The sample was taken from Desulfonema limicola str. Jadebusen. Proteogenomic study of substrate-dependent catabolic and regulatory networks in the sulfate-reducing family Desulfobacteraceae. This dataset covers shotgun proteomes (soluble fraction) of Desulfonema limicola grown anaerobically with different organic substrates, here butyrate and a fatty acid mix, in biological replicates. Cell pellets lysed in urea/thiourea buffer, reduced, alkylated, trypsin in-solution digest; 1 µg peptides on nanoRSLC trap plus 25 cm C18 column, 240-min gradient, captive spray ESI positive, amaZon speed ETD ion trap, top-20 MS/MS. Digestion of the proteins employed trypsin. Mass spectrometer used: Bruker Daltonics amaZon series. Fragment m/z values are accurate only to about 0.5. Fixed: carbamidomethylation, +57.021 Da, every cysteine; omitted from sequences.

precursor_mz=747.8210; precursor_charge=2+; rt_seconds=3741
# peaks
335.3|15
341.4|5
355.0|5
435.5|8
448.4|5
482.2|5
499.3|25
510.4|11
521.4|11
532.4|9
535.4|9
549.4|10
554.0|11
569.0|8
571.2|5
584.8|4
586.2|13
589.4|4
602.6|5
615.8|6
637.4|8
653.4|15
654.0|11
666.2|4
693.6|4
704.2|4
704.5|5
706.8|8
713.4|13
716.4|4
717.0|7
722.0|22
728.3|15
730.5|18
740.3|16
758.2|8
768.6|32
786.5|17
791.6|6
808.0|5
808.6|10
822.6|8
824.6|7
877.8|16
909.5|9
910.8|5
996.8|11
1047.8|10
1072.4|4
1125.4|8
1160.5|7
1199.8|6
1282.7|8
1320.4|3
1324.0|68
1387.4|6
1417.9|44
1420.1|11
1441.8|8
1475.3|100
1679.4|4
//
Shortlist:
  GNPTESSLCTLCR	very strong
Elemental formula: C58H99N19O23S2
Calculated monoisotopic mass: 1493.6603 Da
Mass error: -21.9 ppm
Share of listed intensity explained: 34%
Bond coverage: 9 of 12
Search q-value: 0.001
Protein match: Glutamate synthase domain-containing protein (dnl_24720, A0A975B790)
Protein positions: 16-28
Taxon: Desulfonema limicola
Measured neutral mass: 1493.627 Da
Residues the ladder does not order: G1-N2, P3-T4, C12-R13
Assignments: y2 (335.3), y3 (448.4), b5-NH3 (482.2), b5 (499.3), y4-NH3 (532.4), y4 (549.4), b6 (586.2), y11-H2O++ (653.4), b8-H2O (768.6), b8 (786.5), y6 (822.6), y7 (909.5), y8 (996.8), y9 (1125.4), b11 (1160.5), y11 (1324.0)